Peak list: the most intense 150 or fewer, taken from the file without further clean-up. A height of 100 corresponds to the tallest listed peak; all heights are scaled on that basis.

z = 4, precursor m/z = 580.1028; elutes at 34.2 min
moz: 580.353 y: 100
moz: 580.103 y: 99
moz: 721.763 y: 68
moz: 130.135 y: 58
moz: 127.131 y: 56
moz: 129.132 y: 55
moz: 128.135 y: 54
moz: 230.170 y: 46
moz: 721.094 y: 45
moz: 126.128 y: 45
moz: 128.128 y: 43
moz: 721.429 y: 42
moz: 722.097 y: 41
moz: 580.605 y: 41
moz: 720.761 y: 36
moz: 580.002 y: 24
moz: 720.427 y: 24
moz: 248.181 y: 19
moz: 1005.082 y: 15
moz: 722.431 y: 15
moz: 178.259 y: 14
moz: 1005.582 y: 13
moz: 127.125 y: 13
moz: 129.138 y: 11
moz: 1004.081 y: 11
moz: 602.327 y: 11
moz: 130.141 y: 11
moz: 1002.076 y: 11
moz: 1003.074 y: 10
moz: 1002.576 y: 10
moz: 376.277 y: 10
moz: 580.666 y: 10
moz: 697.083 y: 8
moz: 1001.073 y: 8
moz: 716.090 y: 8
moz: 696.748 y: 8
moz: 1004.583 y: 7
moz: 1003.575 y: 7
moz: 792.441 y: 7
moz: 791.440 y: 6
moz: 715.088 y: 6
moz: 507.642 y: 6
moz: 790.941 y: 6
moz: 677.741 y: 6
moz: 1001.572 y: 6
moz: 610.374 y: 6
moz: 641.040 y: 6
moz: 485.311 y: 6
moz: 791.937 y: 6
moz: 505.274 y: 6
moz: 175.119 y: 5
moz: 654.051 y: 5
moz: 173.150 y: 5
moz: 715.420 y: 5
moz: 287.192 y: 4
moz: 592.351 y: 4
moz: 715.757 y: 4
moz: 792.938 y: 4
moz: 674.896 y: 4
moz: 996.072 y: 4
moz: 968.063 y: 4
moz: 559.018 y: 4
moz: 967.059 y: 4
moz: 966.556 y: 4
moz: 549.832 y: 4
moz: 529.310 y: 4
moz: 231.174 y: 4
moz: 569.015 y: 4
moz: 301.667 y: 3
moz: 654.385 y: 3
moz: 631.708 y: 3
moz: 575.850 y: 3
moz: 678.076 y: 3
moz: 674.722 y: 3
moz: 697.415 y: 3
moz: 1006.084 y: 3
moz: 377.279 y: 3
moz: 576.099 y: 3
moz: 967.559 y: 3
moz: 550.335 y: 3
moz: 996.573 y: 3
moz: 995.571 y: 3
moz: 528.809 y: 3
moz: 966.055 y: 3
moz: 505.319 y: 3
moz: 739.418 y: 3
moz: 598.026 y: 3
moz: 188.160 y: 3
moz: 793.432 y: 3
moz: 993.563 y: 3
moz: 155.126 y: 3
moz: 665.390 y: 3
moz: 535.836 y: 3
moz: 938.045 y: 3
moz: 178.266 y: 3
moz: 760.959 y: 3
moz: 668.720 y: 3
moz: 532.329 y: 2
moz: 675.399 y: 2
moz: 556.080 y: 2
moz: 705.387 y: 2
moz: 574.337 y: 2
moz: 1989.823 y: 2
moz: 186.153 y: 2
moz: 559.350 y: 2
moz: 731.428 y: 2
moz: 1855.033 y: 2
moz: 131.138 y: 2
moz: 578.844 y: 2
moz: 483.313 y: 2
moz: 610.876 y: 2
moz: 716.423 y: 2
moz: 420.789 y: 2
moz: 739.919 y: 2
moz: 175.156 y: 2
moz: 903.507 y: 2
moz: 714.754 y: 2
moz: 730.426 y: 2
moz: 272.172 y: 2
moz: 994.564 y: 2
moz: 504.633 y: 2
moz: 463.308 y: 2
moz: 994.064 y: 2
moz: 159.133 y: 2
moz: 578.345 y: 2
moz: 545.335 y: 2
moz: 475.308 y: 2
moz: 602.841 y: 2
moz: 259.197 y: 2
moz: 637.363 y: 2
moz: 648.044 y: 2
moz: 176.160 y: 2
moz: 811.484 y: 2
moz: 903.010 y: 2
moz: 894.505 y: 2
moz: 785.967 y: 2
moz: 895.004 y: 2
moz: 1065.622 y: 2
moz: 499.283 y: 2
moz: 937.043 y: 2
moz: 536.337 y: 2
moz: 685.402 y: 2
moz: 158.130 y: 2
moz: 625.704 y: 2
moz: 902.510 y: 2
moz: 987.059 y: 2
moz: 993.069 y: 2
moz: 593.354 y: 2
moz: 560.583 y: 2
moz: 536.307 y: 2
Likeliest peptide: [TMT6plex]-GPVK[TMT6plex]EEGVNK[TMT6plex]SEK[TMT6plex] (probable, 90%)
Mods: a TMT 6/10/11-plex tag on the N-terminus, a TMT 6/10/11-plex tag on K4, a TMT 6/10/11-plex tag on K10 and a TMT 6/10/11-plex tag on K13 | Formula: C91[13C]16H181N21[15N]4O30 | Monoisotopic mass: 2316.3824 Da | Precursor mass error: -0.1 ppm | Share of listed intensity explained: 51% | Order not fixed by the main ion series: P2-V3
Fragment ions:
ion	m/z
precursor++++ isotope	580.353
precursor++++	580.103
reporter ion	130.135
reporter ion	127.131
reporter ion	129.132
reporter ion	128.135
whole tag	230.170
reporter ion	126.128
reporter ion	128.128
precursor++++ 2nd isotope	580.605
reporter ion	127.125
reporter ion	129.138
reporter ion	130.141
y1	376.277
y12+++	677.741
y7++	610.374
b5++	485.311
b1	287.192
y3	592.351
y8++	674.896
b6++	549.832
whole tag isotope	231.174
precursor-NH3++++	575.850
y12+++ isotope	678.076
y1 isotope	377.279
precursor-NH3++++ isotope	576.099
b6++ isotope	550.335
y2	505.319
y9++	739.418
y5++	532.329
y8++ isotope	675.399
y3-H2O	574.337
reporter ion	131.138
b7++ isotope	578.844
b3	483.313
y7++ isotope	610.876
b4++	420.789
y9++ isotope	739.919
b7++	578.345
y4++	475.308
a1	259.197
b12+++	648.044
y3 isotope	593.354

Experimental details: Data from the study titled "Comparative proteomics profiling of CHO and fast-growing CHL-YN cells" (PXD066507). Species: Cricetulus griseus. The sample: tmt channels: CHO-K1-IgG cells, CHL-YN-IgG cells, lung tissue (triplicates); fraction: 12. Digestion: trypsin. Spectra were acquired by HCD fragmentation; the instrument was Orbitrap Fusion Lumos.